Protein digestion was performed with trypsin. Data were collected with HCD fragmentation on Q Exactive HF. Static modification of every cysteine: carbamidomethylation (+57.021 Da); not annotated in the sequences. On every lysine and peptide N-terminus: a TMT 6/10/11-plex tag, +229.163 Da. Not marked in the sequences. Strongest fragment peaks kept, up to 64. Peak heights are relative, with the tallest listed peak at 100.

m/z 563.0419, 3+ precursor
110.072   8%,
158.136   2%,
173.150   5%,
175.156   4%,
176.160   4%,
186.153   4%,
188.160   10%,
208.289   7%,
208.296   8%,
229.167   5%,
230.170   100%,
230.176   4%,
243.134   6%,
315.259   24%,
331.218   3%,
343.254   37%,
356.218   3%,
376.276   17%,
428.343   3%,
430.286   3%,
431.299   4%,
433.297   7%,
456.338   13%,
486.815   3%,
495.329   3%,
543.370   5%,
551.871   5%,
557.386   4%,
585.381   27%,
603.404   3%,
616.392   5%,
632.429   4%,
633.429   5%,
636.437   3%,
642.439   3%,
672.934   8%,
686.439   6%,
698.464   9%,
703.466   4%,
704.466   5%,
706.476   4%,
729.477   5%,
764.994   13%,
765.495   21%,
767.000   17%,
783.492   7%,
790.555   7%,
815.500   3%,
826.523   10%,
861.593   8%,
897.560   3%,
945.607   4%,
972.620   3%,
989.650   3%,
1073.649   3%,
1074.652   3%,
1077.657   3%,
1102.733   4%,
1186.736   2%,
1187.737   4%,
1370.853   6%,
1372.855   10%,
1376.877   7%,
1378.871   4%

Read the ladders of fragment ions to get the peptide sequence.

The precursor ion (m/z 563.0419, charge 3+) has a neutral mass of 1686.104 Da.

y-ion series, C-terminus onward, starting at 19.018 (water plus a proton):
y1 376.276: +357.258 = K(+229.16)
y3 790.555: +414.279 = tentatively G + K(+229.16), order unknown
y4 861.593: +71.038 = A
y5 989.650: +128.057 = Q
y6 1102.733: +113.083 = L/I
How far from the last y ion to MH+? 584.38 = a stretch that the mass alone does not identify

b series | from N-terminus | start H+ (1.007):
b1 343.254: +342.247 = L/I with the terminal +229.16
b2 456.338: +113.084 = L/I
b3 585.381: +129.043 = E
b4 698.464: +113.083 = L/I
b5 826.523: +128.059 = Q
b6 897.560: +71.037 = A
From the last b ion to the whole peptide (MH+, less water): 771.54 = a stretch that the mass alone does not identify

The steps fix LLELQA[414.279]K, where a mass stands for residues that they leave open. Read L as L or I.

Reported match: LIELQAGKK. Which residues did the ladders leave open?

The gap of 414.279 is GK(+229.16), calculated 414.279.
Total: 1686.101 Da calculated, 1686.104 Da from the precursor.

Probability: 0.99
Fragment matches:
- tag ion, 230.170
- a1, 315.259
- b1, 343.254
- IEL internal, 356.218
- y1, 376.276
- a2, 428.343
- y4++, 431.299
- b2, 456.338
- y5-NH3++, 486.815
- y5++, 495.329
- y6++, 551.871
- a3, 557.386
- b3, 585.381
- y7++, 616.392
- y8++, 672.934
- b4, 698.464
- y3, 790.555
- b5, 826.523
- y4, 861.593
- b6, 897.560
- y5-NH3, 972.620
- y5, 989.650
- y6, 1102.733